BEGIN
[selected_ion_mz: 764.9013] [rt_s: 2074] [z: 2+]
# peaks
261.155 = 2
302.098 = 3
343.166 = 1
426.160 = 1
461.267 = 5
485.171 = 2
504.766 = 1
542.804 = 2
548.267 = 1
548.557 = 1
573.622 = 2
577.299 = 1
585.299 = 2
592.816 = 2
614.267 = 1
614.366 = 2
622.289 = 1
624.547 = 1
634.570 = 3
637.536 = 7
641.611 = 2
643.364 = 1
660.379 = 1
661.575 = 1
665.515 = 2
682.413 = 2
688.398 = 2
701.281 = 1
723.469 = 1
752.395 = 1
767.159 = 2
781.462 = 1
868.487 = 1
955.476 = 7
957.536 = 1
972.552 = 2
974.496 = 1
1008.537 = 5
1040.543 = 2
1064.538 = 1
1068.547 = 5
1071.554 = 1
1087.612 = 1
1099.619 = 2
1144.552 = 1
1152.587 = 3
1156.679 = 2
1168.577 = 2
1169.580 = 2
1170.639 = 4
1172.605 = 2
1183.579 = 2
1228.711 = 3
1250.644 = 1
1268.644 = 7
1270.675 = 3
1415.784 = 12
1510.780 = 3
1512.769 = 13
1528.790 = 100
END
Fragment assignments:
261.155 → y2 +NK
461.267 → y4 +TV
688.398 → y6 +NI
972.552 → y9 +GRA
1156.679 → y11 +AL
614.366 → y12²⁺ +A
302.098 → b3 +DAD
614.267 → b7
955.476 → b10 +RAN
1068.547 → b11 +I
1169.580 → b12 +T
585.299 → b12²⁺
1268.644 → b13 +V
426.160 → b5-H2O
1152.587 → b12-NH3
1250.644 → b13-H2O
1040.543 → a11
Best match: DADAALGRANITVNK
Certainty: very strong
Next best: nothing close
Modified residues: none
Theoretical neutral mass: 1527.8005 Da
Precursor mass error: -8.2 ppm
Share of listed intensity explained: 19%
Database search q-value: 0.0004
Measured neutral mass: 1527.788 Da
Order not fixed by the main ion series: D1-D3, A5-L6, R8-A9, N14-K15

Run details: For digestion, trypsin was used. MS/MS acquired on timsTOF Pro.